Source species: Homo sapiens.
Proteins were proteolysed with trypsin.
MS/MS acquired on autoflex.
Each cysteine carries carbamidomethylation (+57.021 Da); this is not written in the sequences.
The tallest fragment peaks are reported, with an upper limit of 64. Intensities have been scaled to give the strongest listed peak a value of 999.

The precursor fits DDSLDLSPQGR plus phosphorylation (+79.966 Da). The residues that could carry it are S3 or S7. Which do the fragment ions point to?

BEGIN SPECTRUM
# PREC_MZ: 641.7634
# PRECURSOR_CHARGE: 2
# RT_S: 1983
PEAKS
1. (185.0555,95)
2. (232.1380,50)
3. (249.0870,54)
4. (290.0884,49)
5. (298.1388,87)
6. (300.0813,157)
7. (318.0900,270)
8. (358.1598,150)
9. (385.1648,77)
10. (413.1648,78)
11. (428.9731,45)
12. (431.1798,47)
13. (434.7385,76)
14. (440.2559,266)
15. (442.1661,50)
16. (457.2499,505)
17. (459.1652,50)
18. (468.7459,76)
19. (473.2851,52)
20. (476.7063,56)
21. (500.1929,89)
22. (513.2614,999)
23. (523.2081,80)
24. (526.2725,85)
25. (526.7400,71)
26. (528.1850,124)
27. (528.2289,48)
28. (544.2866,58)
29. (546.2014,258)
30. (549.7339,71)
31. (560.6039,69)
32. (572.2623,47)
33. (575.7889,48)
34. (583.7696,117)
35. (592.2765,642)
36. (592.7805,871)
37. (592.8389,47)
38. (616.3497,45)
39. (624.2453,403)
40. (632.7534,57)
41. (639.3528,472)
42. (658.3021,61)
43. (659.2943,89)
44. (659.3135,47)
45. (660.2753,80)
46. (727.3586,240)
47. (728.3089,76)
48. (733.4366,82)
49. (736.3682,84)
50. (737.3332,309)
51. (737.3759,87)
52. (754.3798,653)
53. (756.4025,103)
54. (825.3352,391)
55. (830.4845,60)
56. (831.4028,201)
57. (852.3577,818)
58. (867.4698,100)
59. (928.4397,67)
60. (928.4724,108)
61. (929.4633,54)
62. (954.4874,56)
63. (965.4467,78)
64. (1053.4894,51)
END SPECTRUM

DDSLDLS(+79.97)PQGR, with S7 as the site. Supporting ion data: y(5)+ at 624.2453, y(6)+ at 737.3332 and y(7)+ at 852.3577. Fit: S7, not S3.

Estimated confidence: secure, 99%
Fragment annotation: 232.1380 [y(2)+] | 300.0813 [b(3)-H2O+] | 318.0900 [b(3)+] | 413.1648 [b(4)-H2O+] | 431.1798 [b(4)+] | 457.2499 [y(4)+] | 526.2725 [y(5)-H3PO4+] | 526.7400 [y(9)++] | 528.1850 [b(5)-H2O+] | 546.2014 [b(5)+] | 592.7805 [p-H3PO4++] | 624.2453 [y(5)+] | 632.7534 [p-H2O++] | 639.3528 [y(6)-H3PO4+] | 659.2943 [b(6)+] | 728.3089 [b(7)-H3PO4+] | 737.3332 [y(6)+] | 754.3798 [y(7)-H3PO4+] | 852.3577 [y(7)+] | 867.4698 [y(8)-H3PO4+] | 954.4874 [y(9)-H3PO4+] | 965.4467 [y(8)+]